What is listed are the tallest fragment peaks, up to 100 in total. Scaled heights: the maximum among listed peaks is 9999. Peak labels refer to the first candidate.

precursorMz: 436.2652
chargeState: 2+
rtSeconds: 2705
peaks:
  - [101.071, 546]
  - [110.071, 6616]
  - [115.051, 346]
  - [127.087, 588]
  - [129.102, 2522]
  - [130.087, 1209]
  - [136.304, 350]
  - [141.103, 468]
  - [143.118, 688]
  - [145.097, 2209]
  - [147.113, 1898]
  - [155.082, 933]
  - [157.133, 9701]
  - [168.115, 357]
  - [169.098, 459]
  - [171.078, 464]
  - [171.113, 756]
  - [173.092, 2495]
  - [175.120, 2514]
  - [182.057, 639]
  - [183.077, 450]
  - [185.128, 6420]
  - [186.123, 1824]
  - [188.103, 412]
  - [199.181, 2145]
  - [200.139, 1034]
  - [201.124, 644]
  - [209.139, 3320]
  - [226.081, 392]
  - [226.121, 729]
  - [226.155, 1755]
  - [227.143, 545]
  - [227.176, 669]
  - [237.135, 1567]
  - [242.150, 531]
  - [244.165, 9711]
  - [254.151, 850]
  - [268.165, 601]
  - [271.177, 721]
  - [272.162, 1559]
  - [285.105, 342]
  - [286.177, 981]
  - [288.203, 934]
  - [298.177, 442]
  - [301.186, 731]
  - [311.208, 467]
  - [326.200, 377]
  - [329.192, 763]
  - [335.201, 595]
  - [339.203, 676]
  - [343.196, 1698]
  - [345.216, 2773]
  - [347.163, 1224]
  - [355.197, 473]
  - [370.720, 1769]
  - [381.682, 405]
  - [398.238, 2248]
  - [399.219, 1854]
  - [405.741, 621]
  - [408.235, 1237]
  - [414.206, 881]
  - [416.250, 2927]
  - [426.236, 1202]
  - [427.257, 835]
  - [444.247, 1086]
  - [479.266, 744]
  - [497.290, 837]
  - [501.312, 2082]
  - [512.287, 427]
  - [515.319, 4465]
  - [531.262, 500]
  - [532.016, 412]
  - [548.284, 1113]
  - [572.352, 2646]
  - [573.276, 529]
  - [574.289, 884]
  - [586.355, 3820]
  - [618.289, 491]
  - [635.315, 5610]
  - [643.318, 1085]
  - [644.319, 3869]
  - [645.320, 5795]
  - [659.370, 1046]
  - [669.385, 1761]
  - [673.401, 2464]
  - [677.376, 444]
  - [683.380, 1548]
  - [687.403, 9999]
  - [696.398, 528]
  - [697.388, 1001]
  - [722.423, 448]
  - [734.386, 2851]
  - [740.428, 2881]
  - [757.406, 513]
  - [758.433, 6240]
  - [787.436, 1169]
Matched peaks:
| m/z | ion |
|---|---|
| 129.102 | y1-H2O |
| 130.087 | y1-NH3 |
| 143.118 | int AV-CO |
| 145.097 | int AT-CO |
| 147.113 | y1 |
| 155.082 | int AT-H2O |
| 157.133 | a2 |
| 171.113 | int AV |
| 173.092 | int AT |
| 185.128 | b2 |
| 226.155 | y2-H2O |
| 242.150 | int AVA |
| 244.165 | y2 |
| 254.151 | int TAV-H2O |
| 268.165 | b3-H2O |
| 272.162 | int TAV |
| 286.177 | b3 |
| 335.201 | y7-H2O++ |
| 339.203 | b4-H2O |
| 343.196 | int ATAV |
| 345.216 | y3 |
| 370.720 | y8-H2O++ |
| 398.238 | y4-H2O |
| 416.250 | y4 |
| 427.257 | p-H2O++ |
| 515.319 | y5 |
| 586.355 | y6 |
| 687.403 | y7 |
| 740.428 | y8-H2O |
| 758.433 | y8 |
Sequences that fit:
* LATAVATPK (prob. 99%)
Modifications: none; Chemical formula: C39H70N10O12; Precursor error: -1.9 ppm; Explained intensity: 51%; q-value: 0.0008; Protein match: Cytochrome b-c1 complex subunit 1, mitochondrial (COR1, P07256); Protein's organism: Saccharomyces cerevisiae; Peptide ends: one end was not made by the enzyme

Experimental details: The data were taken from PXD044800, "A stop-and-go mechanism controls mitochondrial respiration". organism=Saccharomyces cerevisiae. Experimental condition: material: mitochondria. The digesting enzyme was trypsin. Acquisition was done on Orbitrap Exploris 480.